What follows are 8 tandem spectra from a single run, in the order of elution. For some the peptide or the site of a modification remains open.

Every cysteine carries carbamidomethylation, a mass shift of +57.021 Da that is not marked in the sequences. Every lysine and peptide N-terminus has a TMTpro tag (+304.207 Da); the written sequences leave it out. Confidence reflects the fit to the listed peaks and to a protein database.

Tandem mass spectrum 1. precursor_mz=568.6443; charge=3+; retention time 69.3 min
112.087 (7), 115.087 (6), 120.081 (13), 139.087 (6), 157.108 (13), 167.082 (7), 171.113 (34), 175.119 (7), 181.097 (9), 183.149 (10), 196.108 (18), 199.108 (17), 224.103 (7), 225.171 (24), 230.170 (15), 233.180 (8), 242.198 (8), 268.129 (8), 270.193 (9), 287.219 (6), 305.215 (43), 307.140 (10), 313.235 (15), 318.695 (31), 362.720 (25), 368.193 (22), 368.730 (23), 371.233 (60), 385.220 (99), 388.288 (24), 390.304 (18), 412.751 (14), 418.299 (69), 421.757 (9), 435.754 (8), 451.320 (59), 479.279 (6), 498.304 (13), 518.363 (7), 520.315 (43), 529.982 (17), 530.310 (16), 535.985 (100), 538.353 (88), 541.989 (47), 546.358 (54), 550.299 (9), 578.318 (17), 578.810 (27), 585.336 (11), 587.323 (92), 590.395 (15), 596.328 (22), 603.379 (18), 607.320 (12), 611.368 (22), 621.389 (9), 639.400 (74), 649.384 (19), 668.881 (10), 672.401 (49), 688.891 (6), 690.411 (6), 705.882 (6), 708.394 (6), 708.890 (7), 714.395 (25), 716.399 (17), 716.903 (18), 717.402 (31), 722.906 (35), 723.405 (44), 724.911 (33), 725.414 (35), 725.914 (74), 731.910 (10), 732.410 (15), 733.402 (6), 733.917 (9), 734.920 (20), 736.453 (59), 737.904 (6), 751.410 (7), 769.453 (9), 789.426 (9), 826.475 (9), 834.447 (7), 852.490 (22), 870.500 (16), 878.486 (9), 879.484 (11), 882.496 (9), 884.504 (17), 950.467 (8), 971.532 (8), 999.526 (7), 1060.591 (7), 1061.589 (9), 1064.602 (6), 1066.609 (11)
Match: LQGS[Phospho]PTPTSK - 0.80 / LQGSPT[Phospho]PTSK - 0.20
Peak labels for the leading candidate: {"y1": 451.320, "y2": 538.353, "y3": 639.400, "y4": 736.453, "y4++": 368.730, "b1": 418.299, "b2": 546.358, "b3": 603.379, "y3-H2O": 621.389, "y8-H3PO4": 1060.591, "b4-H3PO4": 672.401, "b5-H3PO4": 769.453, "b6-H3PO4": 870.500, "b6-H2O": 950.467, "a1": 390.304, "a2": 518.363, "p-H3PO4+++": 535.985, "tag ion": 305.215, "y8-H3PO4 13C": 1061.589}

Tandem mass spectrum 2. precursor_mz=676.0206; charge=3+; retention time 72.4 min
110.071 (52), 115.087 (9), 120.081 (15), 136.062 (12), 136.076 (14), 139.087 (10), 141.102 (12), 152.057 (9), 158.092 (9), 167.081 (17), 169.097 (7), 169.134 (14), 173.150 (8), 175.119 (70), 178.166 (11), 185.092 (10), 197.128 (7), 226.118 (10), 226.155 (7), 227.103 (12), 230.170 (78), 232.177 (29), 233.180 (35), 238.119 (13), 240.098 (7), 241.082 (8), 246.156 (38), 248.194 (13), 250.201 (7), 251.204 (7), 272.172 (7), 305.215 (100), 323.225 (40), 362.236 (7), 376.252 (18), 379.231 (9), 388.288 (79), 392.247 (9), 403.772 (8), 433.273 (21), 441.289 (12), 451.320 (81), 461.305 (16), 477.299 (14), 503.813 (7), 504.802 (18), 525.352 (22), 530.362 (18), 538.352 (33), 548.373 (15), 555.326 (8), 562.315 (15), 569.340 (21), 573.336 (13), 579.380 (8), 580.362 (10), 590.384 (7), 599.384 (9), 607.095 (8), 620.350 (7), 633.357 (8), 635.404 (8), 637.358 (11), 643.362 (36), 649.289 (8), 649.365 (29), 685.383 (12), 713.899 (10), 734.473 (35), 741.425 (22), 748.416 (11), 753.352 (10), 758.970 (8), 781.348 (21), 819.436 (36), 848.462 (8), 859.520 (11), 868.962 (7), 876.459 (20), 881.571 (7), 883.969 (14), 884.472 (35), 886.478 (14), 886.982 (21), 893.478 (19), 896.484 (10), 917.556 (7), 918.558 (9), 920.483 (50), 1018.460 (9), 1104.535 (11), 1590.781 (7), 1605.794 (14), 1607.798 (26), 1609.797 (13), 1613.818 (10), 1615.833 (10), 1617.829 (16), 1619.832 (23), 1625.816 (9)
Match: SKS[Phospho]DTPYLAEAR - 0.80 / S[Phospho]KSDTPYLAEAR - 0.15
Peak labels for the leading candidate: {"y1": 175.119, "y2": 246.156, "y7": 819.436, "y8": 920.483, "b1": 392.247, "y1-NH3": 158.092, "y10-H3PO4": 1104.535, "b2-H2O++": 403.772, "b4-H3PO4++": 504.802, "b5-H3PO4++": 555.326, "b7-H3PO4++": 685.383, "p-H3PO4+++": 643.362, "immonium Y": 136.076, "tag ion": 305.215}

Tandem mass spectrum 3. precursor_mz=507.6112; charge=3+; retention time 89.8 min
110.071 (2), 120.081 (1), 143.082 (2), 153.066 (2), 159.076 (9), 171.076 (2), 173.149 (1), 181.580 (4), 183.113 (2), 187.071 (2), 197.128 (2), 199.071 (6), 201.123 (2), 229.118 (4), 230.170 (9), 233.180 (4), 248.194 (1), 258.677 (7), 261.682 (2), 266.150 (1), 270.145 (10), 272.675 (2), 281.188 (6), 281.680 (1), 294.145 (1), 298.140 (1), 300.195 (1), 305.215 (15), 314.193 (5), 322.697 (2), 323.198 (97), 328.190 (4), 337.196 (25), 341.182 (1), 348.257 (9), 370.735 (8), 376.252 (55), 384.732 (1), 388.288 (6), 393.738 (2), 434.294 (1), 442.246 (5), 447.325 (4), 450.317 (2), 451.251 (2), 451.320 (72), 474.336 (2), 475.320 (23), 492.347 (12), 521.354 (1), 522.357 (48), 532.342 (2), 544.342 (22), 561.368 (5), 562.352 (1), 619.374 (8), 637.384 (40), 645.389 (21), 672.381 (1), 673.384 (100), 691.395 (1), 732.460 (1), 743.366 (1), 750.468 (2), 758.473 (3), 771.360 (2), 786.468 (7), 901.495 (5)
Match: AVS[Phospho]ELDAK - 0.99
Molecular formula: C51[13C]14H112N11[15N]4O23P; Theoretical neutral mass: 1519.8144 Da
Peak labels: {"y1": 451.320, "y2": 522.357, "y2++": 261.682, "y3": 637.384, "y4": 750.468, "b1": 376.252, "b2": 475.320, "b4": 771.360, "y1-NH3": 434.294, "y3-H2O": 619.374, "y4-H2O": 732.460, "b3-H3PO4": 544.342, "b4-H3PO4": 673.384, "b5-H3PO4": 786.468, "b6-H3PO4": 901.495, "a1": 348.257, "a2": 447.325, "a4": 743.366, "internal-DA-CO": 159.076, "internal-DA": 187.071, "internal-LD-CO": 201.123, "internal-LD": 229.118, "tag ion": 305.215}

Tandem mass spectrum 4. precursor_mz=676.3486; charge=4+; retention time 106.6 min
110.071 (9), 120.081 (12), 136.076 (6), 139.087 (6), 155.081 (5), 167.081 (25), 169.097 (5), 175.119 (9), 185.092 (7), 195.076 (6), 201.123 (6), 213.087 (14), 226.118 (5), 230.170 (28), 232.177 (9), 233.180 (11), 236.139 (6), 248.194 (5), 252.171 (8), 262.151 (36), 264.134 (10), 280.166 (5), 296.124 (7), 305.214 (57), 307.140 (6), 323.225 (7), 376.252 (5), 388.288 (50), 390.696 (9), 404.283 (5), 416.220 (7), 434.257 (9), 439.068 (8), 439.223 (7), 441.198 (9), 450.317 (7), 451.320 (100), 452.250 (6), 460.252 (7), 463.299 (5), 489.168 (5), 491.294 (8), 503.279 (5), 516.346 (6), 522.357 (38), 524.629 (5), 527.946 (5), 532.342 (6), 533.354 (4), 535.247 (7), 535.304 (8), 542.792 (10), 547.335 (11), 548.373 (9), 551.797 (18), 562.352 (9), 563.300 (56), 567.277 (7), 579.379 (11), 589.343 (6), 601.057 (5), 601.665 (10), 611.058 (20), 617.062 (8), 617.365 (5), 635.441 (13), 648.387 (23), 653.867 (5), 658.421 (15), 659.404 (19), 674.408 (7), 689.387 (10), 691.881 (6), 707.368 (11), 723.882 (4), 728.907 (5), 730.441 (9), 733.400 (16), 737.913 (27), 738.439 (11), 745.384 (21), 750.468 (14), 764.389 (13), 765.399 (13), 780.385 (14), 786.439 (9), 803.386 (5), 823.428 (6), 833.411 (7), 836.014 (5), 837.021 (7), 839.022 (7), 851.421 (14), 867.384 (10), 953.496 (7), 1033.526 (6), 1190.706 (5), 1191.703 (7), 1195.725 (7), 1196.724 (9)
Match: WTDGSLS[Phospho]PPAKEPLASDSR - 0.98
Molecular formula: C103[13C]14H187N26[15N]4O40P; Theoretical neutral mass: 2701.3610 Da
Peak labels: {"y1": 175.119, "y2": 262.151, "y5": 535.247, "y7": 745.384, "y9++": 653.867, "y10++": 689.387, "y11++": 737.913, "y12++": 786.439, "y12+++": 524.629, "b1": 491.294, "b3": 707.368, "b4": 764.389, "b5": 851.421, "y11-H2O++": 728.907, "b5-H2O": 833.411, "b7-H3PO4": 1033.526, "a1": 463.299, "a5": 823.428, "tag ion": 305.214}

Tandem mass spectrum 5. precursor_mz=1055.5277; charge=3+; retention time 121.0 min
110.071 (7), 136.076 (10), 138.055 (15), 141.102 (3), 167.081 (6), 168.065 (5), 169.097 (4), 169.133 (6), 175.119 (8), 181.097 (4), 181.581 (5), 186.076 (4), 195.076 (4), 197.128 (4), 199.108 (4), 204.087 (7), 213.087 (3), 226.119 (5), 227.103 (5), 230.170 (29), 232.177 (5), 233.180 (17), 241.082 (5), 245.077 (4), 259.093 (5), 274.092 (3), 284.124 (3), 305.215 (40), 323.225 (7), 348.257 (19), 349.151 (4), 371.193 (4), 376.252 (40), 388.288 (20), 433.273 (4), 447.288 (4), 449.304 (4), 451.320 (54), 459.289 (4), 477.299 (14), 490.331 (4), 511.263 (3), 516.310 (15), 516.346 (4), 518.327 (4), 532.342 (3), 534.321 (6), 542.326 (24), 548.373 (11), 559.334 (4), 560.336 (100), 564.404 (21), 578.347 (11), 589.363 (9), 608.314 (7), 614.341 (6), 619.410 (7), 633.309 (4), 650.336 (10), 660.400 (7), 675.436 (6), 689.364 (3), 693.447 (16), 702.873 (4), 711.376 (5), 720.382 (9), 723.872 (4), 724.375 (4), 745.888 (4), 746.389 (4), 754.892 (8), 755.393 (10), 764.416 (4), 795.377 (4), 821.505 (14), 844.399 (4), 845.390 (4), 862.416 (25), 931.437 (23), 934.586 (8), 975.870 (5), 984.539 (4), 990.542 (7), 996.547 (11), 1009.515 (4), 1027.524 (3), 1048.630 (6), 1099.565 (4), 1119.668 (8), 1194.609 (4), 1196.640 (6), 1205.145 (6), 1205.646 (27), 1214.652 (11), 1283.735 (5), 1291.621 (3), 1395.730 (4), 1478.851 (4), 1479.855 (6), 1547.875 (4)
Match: ATT[Phospho]PPNQGRPDS[Phospho]PVYANLQELK - 0.65 / ATTPPNQGRPDS[Phospho]PVY[Phospho]ANLQELK - 0.30
Peak labels for the leading candidate: {"y1": 451.320, "y2": 564.404, "y3": 693.447, "y4": 821.505, "y5": 934.586, "y6": 1048.630, "y7": 1119.668, "y7++": 560.336, "y10": 1478.851, "b1": 376.252, "b2": 477.299, "y3-H2O": 675.436, "y6-NH3++": 516.310, "y11-H3PO4": 1547.875, "y15-NH3++": 1027.524, "y19-H3PO4++": 1205.145, "b2-H2O": 459.289, "b7-H3PO4": 996.547, "b11-H3PO4++": 711.376, "a1": 348.257, "a2": 449.304, "internal-YAN": 349.151, "internal-LQE": 371.193, "internal-PPNQGR": 650.336, "immonium Y": 136.076, "tag ion": 305.215, "y10 13C": 1479.855}

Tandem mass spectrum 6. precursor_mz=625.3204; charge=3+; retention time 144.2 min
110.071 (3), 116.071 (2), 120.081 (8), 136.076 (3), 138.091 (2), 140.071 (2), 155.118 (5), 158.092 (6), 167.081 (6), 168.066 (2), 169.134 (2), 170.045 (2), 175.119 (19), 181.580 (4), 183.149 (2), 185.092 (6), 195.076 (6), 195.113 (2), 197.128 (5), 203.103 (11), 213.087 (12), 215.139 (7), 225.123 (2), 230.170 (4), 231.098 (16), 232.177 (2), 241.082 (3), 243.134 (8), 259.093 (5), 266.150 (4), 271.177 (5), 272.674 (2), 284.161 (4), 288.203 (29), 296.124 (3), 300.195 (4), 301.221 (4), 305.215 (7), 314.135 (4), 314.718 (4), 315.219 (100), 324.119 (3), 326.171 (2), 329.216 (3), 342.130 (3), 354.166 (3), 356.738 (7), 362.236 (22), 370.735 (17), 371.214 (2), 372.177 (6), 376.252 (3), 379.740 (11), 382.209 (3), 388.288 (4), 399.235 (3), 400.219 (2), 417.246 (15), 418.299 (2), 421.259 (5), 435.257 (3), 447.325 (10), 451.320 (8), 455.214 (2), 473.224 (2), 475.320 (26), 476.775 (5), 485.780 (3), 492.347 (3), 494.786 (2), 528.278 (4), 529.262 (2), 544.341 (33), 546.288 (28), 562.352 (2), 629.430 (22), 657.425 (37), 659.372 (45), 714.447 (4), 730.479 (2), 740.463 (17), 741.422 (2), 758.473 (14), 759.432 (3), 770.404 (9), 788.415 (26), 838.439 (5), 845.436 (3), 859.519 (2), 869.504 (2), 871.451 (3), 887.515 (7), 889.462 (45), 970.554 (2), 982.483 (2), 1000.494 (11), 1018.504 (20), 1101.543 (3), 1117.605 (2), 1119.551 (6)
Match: GLS[Phospho]LTETELEELR - 0.99
Molecular formula: C71[13C]7H134N17[15N]2O31P; Theoretical neutral mass: 1872.9406 Da
Peak labels: {"y1": 175.119, "y2": 288.203, "y3": 417.246, "y4": 546.288, "y5": 659.372, "y6": 788.415, "y7": 889.462, "y8": 1018.504, "y9": 1119.551, "b1": 362.236, "b2": 475.320, "y1-NH3": 158.092, "y2-NH3": 271.177, "y3-H2O": 399.235, "y3-NH3": 400.219, "y4-H2O": 528.278, "y4-NH3": 529.262, "y6-H2O": 770.404, "y7-H2O": 871.451, "y8-H2O": 1000.494, "y9-H2O": 1101.543, "b3-H3PO4": 544.341, "b4-H3PO4": 657.425, "b5-H3PO4": 758.473, "b5-H2O": 838.439, "b6-H3PO4": 887.515, "b8-H3PO4": 1117.605, "a2": 447.325, "internal-LT-H2O": 197.128, "internal-TE-CO": 203.103, "internal-TE-H2O": 213.087, "internal-LT": 215.139, "internal-EL-H2O": 225.123, "internal-TE": 231.098, "internal-EE-H2O": 241.082, "internal-EL": 243.134, "internal-EE": 259.093, "internal-ELE-H2O": 354.166, "internal-ELE": 372.177, "internal-ETEL": 473.224, "tag ion": 305.215}

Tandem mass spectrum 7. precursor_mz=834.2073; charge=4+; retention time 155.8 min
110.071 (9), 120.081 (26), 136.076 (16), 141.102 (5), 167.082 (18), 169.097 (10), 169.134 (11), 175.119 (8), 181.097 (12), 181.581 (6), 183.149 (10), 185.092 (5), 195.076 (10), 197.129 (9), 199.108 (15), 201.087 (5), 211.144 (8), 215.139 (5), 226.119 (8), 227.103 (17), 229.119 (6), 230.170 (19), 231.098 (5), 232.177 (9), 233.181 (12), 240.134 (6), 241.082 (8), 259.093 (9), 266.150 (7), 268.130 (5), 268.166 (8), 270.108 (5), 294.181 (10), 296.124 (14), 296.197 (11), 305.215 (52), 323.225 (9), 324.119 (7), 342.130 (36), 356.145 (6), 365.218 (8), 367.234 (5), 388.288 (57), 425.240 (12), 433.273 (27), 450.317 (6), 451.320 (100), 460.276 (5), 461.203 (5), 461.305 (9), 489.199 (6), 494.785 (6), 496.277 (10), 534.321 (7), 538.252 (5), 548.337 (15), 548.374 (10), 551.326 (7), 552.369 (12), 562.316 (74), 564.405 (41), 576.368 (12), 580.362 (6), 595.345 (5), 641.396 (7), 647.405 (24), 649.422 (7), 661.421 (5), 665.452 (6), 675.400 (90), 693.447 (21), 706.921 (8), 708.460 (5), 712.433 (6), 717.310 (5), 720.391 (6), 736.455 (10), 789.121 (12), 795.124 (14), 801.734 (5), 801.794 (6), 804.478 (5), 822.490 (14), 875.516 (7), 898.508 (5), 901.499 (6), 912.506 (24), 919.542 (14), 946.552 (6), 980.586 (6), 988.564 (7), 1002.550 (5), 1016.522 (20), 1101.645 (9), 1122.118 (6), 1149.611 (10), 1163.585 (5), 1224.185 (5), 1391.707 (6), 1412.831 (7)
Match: QEIPEDFLDKPTLLS[Phospho]PEELK - 0.99
Molecular formula: C130[13C]21H245N26[15N]6O48P; Theoretical neutral mass: 3332.7978 Da
Peak labels: {"y1": 451.320, "y2": 564.405, "y3": 693.447, "y4": 822.490, "y5": 919.542, "y5++": 460.276, "b1": 433.273, "b2": 562.316, "b3": 675.400, "b5": 901.499, "b6": 1016.522, "b7": 1163.585, "b9": 1391.707, "b10++": 912.506, "y4-H2O": 804.478, "y6-H3PO4": 988.564, "y6-H3PO4++": 494.785, "y7-H3PO4": 1101.645, "y7-H3PO4++": 551.326, "y10-H3PO4": 1412.831, "y10-H3PO4++": 706.921, "y12-H3PO4++": 980.586, "b12-H2O++": 1002.550, "a2": 534.321, "a3": 647.405, "internal-PT-H2O": 181.097, "internal-IP-CO": 183.149, "internal-TL-H2O": 197.129, "internal-PT": 199.108, "internal-IP": 211.144, "internal-TL": 215.139, "internal-PE": 227.103, "internal-LD": 229.119, "internal-EE-CO": 231.098, "internal-EE-H2O": 241.082, "internal-EE": 259.093, "internal-PED-H2O": 324.119, "internal-PED": 342.130, "internal-PEE": 356.145, "internal-PEDF": 489.199, "internal-DK": 548.337, "internal-LDK": 661.421, "internal-PEDFLD": 717.310, "immonium F": 120.081, "tag ion": 305.215}

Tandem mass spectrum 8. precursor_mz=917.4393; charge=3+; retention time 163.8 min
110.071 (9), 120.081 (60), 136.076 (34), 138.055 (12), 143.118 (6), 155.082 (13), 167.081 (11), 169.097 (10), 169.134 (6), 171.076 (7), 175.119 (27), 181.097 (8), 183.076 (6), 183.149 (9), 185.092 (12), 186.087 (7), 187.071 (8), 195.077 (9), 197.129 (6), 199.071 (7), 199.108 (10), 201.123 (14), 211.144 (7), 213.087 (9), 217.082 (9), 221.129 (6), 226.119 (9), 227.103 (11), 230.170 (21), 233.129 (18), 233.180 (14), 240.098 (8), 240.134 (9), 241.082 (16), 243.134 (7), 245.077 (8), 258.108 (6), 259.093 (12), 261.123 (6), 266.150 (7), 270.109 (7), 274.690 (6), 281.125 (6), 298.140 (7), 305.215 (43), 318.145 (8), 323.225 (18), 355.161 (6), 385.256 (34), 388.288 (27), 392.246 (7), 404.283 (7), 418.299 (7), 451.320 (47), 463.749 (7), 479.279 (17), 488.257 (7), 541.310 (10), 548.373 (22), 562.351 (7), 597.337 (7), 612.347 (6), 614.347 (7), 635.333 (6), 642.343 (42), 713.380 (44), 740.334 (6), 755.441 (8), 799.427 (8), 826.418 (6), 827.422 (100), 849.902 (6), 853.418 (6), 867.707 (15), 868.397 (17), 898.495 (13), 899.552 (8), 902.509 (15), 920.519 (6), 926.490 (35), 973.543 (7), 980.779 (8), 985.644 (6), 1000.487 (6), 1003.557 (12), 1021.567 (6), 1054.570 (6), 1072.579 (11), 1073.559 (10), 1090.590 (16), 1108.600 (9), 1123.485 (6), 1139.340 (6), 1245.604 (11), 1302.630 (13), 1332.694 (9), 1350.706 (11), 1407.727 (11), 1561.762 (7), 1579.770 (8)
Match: SSYANVFGDGPYSTFLTSS[Phospho]PIR - 0.80 / SSYANVFGDGPYSTFLTS[Phospho]SPIR - 0.15
Peak labels for the leading candidate: {"y1": 175.119, "y3": 385.256, "y6": 740.334, "y7": 853.418, "y8": 1000.487, "b1": 392.246, "b2": 479.279, "b3": 642.343, "b4": 713.380, "b5": 827.422, "b6": 926.490, "b7": 1073.559, "b9": 1245.604, "b10": 1302.630, "y5-H3PO4": 541.310, "y7-H3PO4": 755.441, "y8-H3PO4": 902.509, "y9-H3PO4": 1003.557, "y10-H3PO4": 1090.590, "y12-H3PO4": 1350.706, "y13-H3PO4": 1407.727, "y15-H3PO4": 1579.770, "a3": 614.347, "a5": 799.427, "a6": 898.495, "internal-GP": 155.082, "internal-PI-CO": 183.149, "internal-AN": 186.087, "internal-PI": 211.144, "internal-PY-CO": 233.129, "internal-PY": 261.123, "internal-DGP": 270.109, "internal-GPY": 318.145, "immonium F": 120.081, "immonium Y": 136.076, "tag ion": 305.215}

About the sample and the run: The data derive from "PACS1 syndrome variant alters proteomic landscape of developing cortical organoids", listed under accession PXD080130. The sample was prepared from Homo sapiens. The sample: material: cortical organoids. Peptides were generated by digestion with trypsin. The instrument was Orbitrap Fusion Lumos, and the fragmentation method was HCD.